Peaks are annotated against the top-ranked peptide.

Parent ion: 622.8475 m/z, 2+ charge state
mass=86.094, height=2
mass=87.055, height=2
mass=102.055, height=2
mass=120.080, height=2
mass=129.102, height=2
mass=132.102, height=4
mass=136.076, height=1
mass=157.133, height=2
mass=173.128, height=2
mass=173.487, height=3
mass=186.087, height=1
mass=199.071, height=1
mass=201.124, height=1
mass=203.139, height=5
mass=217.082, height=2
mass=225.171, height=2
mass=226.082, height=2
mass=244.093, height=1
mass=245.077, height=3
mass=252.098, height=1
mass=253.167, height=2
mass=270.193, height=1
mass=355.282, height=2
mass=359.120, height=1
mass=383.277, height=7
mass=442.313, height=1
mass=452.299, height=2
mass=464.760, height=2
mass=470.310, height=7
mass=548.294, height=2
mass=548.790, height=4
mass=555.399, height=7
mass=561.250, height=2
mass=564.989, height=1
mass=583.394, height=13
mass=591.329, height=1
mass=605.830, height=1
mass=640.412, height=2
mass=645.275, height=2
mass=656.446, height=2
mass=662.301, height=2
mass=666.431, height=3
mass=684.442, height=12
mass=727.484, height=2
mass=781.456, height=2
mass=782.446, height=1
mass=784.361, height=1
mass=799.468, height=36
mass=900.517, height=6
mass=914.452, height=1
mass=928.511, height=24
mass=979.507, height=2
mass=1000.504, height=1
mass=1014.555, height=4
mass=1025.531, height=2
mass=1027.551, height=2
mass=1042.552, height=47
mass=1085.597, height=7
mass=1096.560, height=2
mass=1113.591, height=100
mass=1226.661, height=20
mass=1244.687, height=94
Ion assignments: {"132.102": "y1", "203.139": "y2", "561.250": "y5", "662.301": "y6", "270.193": "b2", "383.277": "b3", "470.310": "b4", "583.394": "b5", "684.442": "b6", "799.468": "b7", "928.511": "b8", "464.760": "b8(2+)", "1042.552": "b9", "1113.591": "b10", "645.275": "y6-NH3", "253.167": "b2-NH3", "452.299": "b4-H2O", "666.431": "b6-H2O", "781.456": "b7-H2O", "782.446": "b7-NH3", "1025.531": "b9-NH3", "1096.560": "b10-NH3", "548.294": "b10-H2O(2+)", "548.790": "b10-NH3(2+)", "355.282": "a3", "442.313": "a4", "555.399": "a5", "656.446": "a6", "900.517": "a8", "1014.555": "a9", "1085.597": "a10", "1244.687": "precursor", "173.128": "internal IS-CO", "186.087": "internal NA", "199.071": "internal TD-H2O", "201.124": "internal IS", "217.082": "internal TD", "226.082": "internal EN-H2O", "244.093": "internal EN", "245.077": "internal DE", "359.120": "internal DEN", "87.055": "immonium N", "102.055": "immonium E"}
Proposed sequence: RLISLTDENAL, 99%
PTMs: none
Elemental formula: C53H93N15O19
Matched intensity: 90%
Precursor neutral mass: 1243.680 Da
Residues whose order the peaks leave open: R1-L2

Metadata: Organism(s): Homo sapiens. Recorded for this sample: run type: fraction series; strain: SK-N-MC expressing HLA-A*02:01; material: cells; health: Ewing sarcoma; treatment: untreated; extract: HLA class I peptides (bb7.2 immunoprecipitation); fraction: 3. Digestion enzyme: none used. Mass spectrometer used: Orbitrap Fusion.